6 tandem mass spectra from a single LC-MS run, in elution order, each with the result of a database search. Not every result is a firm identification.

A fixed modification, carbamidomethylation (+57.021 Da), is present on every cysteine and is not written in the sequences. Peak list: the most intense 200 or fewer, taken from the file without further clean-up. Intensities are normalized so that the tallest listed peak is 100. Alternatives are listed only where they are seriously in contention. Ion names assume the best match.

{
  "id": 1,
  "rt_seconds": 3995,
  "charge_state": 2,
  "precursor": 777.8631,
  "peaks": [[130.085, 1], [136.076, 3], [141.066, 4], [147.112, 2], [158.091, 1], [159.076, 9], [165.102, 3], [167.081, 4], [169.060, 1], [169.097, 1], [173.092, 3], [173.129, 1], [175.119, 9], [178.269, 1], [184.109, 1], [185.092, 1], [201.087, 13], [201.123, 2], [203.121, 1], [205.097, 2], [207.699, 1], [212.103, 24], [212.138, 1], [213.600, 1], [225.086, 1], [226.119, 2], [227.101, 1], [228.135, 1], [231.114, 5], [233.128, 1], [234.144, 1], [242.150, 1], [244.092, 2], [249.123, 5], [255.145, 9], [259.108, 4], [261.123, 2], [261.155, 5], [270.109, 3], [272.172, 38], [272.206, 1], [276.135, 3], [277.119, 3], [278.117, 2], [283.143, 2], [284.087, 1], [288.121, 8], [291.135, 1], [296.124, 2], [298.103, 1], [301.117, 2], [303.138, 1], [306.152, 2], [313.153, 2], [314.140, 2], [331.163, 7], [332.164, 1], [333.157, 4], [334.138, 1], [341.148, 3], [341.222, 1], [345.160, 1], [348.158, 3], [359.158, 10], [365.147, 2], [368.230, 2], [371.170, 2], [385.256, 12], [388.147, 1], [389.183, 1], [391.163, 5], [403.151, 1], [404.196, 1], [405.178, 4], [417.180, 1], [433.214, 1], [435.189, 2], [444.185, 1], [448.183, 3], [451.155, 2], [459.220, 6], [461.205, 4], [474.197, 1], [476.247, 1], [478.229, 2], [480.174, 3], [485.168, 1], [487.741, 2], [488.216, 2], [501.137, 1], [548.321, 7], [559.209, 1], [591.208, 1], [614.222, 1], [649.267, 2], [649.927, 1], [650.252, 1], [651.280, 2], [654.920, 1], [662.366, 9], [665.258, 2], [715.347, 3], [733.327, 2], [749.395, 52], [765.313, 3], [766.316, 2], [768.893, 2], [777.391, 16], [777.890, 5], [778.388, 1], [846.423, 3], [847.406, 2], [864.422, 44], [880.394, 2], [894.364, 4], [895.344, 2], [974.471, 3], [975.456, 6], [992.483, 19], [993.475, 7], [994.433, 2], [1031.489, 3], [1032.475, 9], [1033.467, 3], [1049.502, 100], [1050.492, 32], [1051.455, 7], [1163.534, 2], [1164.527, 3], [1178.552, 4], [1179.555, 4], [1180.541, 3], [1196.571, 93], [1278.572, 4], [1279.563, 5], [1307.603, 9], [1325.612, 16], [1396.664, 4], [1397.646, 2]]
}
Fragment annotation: -
Leading candidate: unidentified

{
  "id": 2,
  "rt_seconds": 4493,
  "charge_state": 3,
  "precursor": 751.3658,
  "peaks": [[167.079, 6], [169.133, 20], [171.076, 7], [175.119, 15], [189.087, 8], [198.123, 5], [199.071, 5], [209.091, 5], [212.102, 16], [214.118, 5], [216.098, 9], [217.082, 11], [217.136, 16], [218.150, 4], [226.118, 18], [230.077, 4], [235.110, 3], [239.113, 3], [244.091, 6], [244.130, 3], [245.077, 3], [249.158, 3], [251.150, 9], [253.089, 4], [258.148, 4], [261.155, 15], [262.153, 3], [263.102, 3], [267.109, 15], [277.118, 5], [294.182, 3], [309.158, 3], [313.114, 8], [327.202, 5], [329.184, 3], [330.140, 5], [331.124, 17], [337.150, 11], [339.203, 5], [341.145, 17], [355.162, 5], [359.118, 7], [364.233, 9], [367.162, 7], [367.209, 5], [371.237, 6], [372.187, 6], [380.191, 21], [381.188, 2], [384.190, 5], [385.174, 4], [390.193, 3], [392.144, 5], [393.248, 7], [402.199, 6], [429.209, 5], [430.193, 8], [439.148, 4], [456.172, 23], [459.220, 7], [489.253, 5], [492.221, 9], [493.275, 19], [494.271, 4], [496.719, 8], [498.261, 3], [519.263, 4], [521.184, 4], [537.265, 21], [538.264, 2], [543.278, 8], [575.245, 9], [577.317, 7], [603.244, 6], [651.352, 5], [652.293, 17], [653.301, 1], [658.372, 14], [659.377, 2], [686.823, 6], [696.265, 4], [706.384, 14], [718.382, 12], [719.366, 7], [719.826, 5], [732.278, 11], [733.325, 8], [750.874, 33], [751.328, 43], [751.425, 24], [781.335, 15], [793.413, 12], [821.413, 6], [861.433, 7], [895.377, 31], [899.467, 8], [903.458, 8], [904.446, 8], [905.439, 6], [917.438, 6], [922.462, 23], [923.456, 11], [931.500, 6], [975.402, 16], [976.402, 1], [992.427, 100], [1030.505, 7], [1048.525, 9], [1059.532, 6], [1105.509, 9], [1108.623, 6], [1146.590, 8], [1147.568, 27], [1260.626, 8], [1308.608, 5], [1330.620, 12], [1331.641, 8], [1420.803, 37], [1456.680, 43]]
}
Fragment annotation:
261.16	y_2 +NK
390.19	y_3 +E
537.27	y_4 +F
652.29	y_5 +D
781.34	y_6 +E
895.38	y_7 +N
992.43	y_8 +P
496.72	y_8++
1105.51	y_9 +I
1330.62	y_11 +PQ
216.10	b_2 +TN
331.12	b_3 +N(+0.98)
430.19	b_4 +V
543.28	b_5 +I
793.41	b_7 +LH
922.46	b_8 +E
1147.57	b_10 +PQ
244.13	y_2-NH3
372.19	y_3-H2O
975.40	y_8-NH3
199.07	b_2-NH3
313.11	b_3-H2O
904.45	b_8-H2O
402.20	a_4
337.15	internal-EPQ-H2O
339.20	internal-PQI
341.15	internal-PNE
355.16	internal-EPQ
359.12	internal-NED
364.23	internal-ILH
380.19	internal-LHE
392.14	internal-EDF
456.17	internal-PNED
492.22	internal-HEPQ
493.28	internal-ILHE
521.18	internal-EDFE
732.28	internal-PNEDFE
538.26	y_4 isotope
653.30	y_5 isotope
976.40	y_8-NH3 isotope
Leading candidate: TNN(+0.98)VILHEPQIPNEDFENK
Chance of being right: 0.50
Alternatives: TN(+0.98)NVILHEPQIPNEDFENK (confidence 0.50)

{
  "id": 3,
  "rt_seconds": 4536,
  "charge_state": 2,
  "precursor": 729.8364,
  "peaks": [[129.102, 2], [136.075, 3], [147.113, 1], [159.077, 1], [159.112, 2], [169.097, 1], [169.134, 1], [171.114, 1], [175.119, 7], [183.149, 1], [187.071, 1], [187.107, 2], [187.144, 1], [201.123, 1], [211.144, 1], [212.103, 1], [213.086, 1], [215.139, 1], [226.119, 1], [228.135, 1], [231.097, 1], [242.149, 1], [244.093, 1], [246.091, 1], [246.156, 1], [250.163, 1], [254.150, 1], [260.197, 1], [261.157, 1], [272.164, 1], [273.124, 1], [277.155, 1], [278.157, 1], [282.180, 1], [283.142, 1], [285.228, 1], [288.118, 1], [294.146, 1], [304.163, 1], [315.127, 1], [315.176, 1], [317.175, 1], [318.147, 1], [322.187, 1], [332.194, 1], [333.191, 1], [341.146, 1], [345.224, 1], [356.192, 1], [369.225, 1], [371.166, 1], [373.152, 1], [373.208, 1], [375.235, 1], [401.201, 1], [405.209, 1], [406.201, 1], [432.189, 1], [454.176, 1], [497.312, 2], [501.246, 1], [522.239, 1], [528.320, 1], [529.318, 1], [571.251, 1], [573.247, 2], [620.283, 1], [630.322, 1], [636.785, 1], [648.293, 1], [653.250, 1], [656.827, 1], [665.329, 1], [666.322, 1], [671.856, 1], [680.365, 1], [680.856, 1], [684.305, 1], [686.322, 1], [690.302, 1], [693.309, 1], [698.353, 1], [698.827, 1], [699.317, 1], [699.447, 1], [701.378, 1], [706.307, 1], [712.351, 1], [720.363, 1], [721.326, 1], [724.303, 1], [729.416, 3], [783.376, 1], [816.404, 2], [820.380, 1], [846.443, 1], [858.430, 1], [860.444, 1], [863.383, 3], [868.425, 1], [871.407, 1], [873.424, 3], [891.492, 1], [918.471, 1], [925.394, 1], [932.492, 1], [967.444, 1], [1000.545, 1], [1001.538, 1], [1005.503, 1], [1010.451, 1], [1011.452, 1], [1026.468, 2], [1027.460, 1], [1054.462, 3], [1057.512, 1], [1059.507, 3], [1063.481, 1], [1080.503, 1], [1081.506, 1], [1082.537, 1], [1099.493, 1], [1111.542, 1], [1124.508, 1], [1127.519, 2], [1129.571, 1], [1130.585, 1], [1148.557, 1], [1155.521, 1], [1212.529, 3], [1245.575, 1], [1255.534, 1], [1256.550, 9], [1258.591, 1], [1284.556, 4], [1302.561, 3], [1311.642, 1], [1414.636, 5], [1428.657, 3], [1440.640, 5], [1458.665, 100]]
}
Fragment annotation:
175.12	y_1 +R
304.16	y_2 +E
405.21	y_3 +T
636.79	y_11++
686.32	y_12++ +V
187.11	b_2 +SV
318.15	b_3 +M
432.19	b_4 +N
1054.46	b_10
1155.52	b_11 +T
1284.56	b_12 +E
653.25	y_6-NH3
863.38	y_8-NH3
1010.45	y_9-NH3
1124.51	y_10-NH3
1255.53	y_11-NH3
169.10	b_2-H2O
159.11	a_2
1026.47	a_10
1127.52	a_11
1256.55	a_12
721.33	prec-NH3++
1458.67	prec
1011.45	y_9-NH3 isotope
Leading candidate: SVMNFPIGGETER, carrying a sodium ion in place of a proton (+21.982 Da) at an undetermined site
Chance of being right: 0.40
Alternatives: another sequence or form (confidence 0.60)

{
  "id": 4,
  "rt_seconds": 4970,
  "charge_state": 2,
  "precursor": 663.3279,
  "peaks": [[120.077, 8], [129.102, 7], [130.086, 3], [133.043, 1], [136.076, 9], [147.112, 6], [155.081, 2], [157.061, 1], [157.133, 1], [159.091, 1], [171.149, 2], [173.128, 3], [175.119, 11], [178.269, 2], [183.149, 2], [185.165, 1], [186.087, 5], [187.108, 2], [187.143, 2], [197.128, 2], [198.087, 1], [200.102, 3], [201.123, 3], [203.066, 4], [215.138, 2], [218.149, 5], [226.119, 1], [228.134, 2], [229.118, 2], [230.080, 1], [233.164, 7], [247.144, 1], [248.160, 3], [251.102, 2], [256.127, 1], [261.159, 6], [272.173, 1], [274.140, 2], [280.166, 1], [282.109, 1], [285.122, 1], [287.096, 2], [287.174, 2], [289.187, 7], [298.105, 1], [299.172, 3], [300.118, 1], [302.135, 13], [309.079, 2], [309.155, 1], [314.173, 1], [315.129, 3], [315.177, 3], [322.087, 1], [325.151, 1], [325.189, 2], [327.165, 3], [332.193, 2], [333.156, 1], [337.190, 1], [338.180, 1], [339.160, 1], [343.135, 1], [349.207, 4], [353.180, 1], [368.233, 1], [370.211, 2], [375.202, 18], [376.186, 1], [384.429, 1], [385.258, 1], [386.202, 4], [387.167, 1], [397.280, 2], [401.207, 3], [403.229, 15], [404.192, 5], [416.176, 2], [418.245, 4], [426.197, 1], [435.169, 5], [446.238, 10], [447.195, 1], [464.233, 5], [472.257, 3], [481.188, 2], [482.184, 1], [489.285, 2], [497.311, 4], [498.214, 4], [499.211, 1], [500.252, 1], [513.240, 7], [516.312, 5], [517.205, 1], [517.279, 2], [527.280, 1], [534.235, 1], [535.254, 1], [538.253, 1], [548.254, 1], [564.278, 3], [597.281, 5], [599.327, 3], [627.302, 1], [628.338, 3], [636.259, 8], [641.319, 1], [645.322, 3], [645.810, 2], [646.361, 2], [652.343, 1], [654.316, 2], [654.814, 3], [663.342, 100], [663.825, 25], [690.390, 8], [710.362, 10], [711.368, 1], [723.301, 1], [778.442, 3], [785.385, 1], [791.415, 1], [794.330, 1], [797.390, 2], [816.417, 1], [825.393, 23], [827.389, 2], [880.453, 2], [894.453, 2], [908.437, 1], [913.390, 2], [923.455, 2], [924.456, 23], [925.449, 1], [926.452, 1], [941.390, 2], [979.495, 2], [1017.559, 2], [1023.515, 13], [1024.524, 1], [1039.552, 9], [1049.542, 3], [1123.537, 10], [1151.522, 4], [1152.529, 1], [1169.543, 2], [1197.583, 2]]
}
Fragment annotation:
175.12	y_1 +R
338.18	y_2 +Y
498.21	y_3 +C
597.28	y_4 +V
710.36	y_5 +I
825.39	y_6 +D
924.46	y_7 +V
203.07	b_2 +SD
302.14	b_3 +V
401.21	b_4 +V
481.19	y_3-NH3
404.19	y_6-H2O++
274.14	a_3
654.32	prec-NH3++
314.17	internal-DVV
133.04	imm C(cam)
136.08	imm Y
654.81	prec-NH3++ isotope
711.37	y_5 isotope
Leading candidate: SDVVVDIVCYR at M+1
Chance of being right: 0.90
Modified residues: only the fixed ones
Formula: C57H93N15O19S
Calculated monoisotopic mass: 1323.6493 Da
Backbone bonds with an ion: 9 of 10

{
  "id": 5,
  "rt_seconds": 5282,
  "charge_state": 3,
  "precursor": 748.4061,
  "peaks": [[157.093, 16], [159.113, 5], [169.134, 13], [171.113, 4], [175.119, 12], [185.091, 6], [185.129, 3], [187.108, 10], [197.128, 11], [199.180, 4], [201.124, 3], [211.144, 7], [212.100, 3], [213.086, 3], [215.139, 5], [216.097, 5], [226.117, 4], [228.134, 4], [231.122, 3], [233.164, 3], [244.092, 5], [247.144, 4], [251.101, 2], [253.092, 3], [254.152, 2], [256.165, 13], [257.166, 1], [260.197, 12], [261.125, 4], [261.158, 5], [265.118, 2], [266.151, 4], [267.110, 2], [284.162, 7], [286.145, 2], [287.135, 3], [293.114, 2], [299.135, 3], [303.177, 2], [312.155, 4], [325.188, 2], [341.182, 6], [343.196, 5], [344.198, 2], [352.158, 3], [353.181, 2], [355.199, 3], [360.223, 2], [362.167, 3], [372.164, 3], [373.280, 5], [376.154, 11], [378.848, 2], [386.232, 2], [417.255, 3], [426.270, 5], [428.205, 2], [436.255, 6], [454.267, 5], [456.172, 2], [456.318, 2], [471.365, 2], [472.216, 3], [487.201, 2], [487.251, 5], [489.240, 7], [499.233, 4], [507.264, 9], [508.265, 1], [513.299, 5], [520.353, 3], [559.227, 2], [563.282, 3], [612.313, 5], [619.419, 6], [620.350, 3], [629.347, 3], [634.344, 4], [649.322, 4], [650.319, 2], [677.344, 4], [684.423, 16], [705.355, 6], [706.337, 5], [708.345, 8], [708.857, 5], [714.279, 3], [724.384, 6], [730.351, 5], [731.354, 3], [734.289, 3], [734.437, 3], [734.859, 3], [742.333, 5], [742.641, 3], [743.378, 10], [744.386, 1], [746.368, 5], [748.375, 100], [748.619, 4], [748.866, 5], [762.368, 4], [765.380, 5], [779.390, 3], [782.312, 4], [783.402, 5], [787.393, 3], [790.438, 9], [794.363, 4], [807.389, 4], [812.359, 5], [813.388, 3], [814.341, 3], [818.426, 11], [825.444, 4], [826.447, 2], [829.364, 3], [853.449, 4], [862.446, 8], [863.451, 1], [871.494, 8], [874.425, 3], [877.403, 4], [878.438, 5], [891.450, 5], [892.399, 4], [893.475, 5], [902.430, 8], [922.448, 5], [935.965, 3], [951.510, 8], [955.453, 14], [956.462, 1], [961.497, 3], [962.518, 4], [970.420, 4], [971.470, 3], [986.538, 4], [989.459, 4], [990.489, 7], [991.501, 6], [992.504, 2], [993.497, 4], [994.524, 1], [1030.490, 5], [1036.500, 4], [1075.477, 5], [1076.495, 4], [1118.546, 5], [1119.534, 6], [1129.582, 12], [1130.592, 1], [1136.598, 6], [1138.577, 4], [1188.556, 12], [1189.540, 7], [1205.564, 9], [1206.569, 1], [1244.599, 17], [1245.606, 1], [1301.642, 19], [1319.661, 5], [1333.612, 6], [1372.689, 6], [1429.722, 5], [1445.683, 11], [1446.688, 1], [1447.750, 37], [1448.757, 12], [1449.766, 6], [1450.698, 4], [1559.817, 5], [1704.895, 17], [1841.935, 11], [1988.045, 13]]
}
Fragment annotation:
260.20	y_2 +LK
373.28	y_3 +L
520.35	y_4 +F
619.42	y_5 +V
734.44	y_6 +D
871.49	y_7 +H
436.26	y_7++
1136.60	y_9 +D(+21.98)K
1447.75	y_12 +PVD
724.38	y_12++
1704.90	y_15 +SGL
1988.05	y_18 +SPV
994.52	y_18++
256.17	b_3 +GVV
343.20	b_4 +S
1244.60	b_13
1372.69	b_14 +K
862.45	b_17++ +HDV
935.97	b_18++ +F
1429.72	y_12-H2O
893.48	y_16-H2O++
325.19	b_4-H2O
746.37	b_15-H2O++
266.15	internal-VSP-H2O
284.16	internal-VSP
312.16	internal-PVD
341.18	internal-PVSG
355.20	internal-SGLP
454.27	internal-PVSGL
499.23	internal-HDVF
257.17	b_3 isotope
344.20	b_4 isotope
1245.61	b_13 isotope
1448.76	y_12 isotope
1449.77	y_12 2nd isotope
Leading candidate: GVVSPVSGLPVDDKHDVFLLK, carrying a sodium ion in place of a proton (+21.982 Da) at an undetermined site
Chance of being right: 0.90
Protein: Uncharacterized protein (g.18179, A0A1B6FYU9)
Position in protein: 440-460

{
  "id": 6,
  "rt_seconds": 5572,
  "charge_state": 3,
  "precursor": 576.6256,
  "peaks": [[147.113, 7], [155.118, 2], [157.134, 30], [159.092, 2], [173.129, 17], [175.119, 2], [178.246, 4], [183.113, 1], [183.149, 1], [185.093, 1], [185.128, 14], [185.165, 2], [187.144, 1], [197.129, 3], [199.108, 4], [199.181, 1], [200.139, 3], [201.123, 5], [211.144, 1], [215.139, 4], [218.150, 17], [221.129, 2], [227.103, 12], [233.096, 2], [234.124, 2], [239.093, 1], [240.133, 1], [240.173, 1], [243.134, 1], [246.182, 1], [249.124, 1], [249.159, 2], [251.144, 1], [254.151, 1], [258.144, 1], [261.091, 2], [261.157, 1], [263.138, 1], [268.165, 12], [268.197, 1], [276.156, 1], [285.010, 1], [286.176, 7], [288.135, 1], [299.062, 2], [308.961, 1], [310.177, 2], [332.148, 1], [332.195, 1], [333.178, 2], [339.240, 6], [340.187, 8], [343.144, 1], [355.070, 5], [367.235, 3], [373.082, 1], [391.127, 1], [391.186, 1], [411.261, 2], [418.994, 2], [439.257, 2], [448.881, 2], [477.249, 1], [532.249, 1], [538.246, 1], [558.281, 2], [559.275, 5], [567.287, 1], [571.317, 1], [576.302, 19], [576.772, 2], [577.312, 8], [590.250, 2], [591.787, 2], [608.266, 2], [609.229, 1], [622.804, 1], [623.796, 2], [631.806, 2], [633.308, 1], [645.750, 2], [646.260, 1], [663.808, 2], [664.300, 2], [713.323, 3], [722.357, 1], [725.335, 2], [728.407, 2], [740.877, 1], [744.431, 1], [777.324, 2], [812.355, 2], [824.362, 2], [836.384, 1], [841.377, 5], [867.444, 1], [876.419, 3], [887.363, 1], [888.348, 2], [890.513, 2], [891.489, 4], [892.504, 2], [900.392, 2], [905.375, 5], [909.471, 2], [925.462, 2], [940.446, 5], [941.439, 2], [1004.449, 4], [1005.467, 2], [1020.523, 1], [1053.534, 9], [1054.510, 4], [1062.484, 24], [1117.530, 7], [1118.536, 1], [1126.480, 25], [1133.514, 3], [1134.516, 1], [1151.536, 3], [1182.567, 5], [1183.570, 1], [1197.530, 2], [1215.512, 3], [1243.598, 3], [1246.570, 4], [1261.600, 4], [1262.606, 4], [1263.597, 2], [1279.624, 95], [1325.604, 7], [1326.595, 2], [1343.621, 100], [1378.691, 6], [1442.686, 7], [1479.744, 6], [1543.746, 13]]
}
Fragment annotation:
147.11	y_1 +K
218.15	y_2 +A
777.32	y_6
905.38	y_7 +Q
1004.45	y_8 +V
1117.53	y_9 +L
559.28	y_9++
1246.57	y_10 +E
623.80	y_10++
1343.62	y_11 +P
1442.69	y_12 +V
1543.75	y_13 +T
185.13	b_2 +AL
286.18	b_3 +T
200.14	y_2-H2O
201.12	y_2-NH3
713.32	y_6-CH4SO
841.38	y_7-CH4SO
887.36	y_7-H2O
888.35	y_7-NH3
940.45	y_8-CH4SO
1053.53	y_9-CH4SO
1279.62	y_11-CH4SO
1325.60	y_11-H2O
663.81	y_11-NH3++
1378.69	y_12-CH4SO
1479.74	y_13-CH4SO
268.17	b_3-H2O
367.24	b_4-H2O
157.13	a_2
187.14	internal-LT-CO
197.13	internal-VP
199.11	internal-PE-CO
215.14	internal-LT
227.10	internal-PE
243.13	internal-EL
340.19	internal-PEL
411.26	internal-LTVP
439.26	internal-VPEL
1118.54	y_9 isotope
Leading candidate: ALTVPELVQQM(+15.99)FDAK with a sodium ion in place of a proton (+21.982 Da); the site is not settled
Chance of being right: 0.90
Protein: Tubulin beta chain (g.28965, A0A1B6FQ04)
Position in protein: 283-297

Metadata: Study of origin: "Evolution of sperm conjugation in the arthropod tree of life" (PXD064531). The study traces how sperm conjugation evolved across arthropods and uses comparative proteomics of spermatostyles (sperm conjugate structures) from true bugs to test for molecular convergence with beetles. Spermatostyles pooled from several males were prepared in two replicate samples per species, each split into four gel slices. The protease used was trypsin. Tandem mass spectra were obtained on Orbitrap Fusion Lumos.